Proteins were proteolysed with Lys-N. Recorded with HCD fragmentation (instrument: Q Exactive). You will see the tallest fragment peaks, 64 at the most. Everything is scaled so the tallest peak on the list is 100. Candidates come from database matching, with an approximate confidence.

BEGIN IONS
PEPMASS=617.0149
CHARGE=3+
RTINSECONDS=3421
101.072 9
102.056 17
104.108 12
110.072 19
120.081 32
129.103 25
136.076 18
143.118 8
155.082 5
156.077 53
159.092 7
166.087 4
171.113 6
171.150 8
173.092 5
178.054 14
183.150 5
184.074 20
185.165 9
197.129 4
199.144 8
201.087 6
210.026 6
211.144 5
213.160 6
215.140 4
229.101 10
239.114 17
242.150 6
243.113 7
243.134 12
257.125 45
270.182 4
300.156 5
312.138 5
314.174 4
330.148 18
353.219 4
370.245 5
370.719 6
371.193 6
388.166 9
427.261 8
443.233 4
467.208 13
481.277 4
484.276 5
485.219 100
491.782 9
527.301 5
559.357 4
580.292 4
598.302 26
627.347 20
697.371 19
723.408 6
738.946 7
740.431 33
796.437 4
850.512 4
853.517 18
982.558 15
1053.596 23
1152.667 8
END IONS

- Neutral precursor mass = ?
  1848.023 Da, obtained as 3 × (m/z − 1.00728).

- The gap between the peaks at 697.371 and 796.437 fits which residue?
  gap=99.066; residue=valine (V); residue mass=99.068

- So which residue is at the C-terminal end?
  Histidine (H).

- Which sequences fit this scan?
  KQIQELIEAVVLPMTH
How sure: 99%

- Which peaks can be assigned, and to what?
  Imm-Q = 101.072, Imm-E = 102.056, Imm-H = 110.072, internal AV-CO = 143.118, y1 = 156.077, internal AV = 171.113, internal VV-CO = 171.150, internal EA-CO = 173.092, internal LP-CO = 183.150, internal VL-CO = 185.165, internal VV = 199.144, internal EA = 201.087, internal LP = 211.144, internal VL = 213.160, internal EL-CO = 215.140, internal PM = 229.101, y2-H2O = 239.114, internal QI = 242.150, y4²⁺ = 243.113, internal EL = 243.134, y2 = 257.125, internal AVV = 270.182, internal EAV = 300.156, internal PMT-H2O = 312.138, b5²⁺ = 314.174, internal PMT = 330.148, b3-NH3 = 353.219, b3 = 370.245, b6²⁺ = 370.719, internal IQE = 371.193, y3 = 388.166, b7²⁺ = 427.261, internal LPMT = 443.233, y4-H2O = 467.208, b4-NH3 = 481.277, internal IQEL = 484.276, y4 = 485.219, b8²⁺ = 491.782, b9²⁺ = 527.301, y5-H2O = 580.292, y5 = 598.302, b5 = 627.347, y6 = 697.371, b6-NH3 = 723.408, b6 = 740.431, y7 = 796.437, b7 = 853.517, b8 = 982.558, b9 = 1053.596, b10 = 1152.667

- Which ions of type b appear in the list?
  b3, b5, b6, b7, b8, b9 and b10.

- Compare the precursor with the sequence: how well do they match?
  The m/z should be 617.0132 in theory, so the error is +2.7 ppm.

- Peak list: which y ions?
  y1, y2, y3, y4, y5, y6 and y7.

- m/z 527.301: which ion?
  m/z: 527.301 | Ion: b9²⁺ | Description: the first 9 residues (KQIQELIEA), charge 2+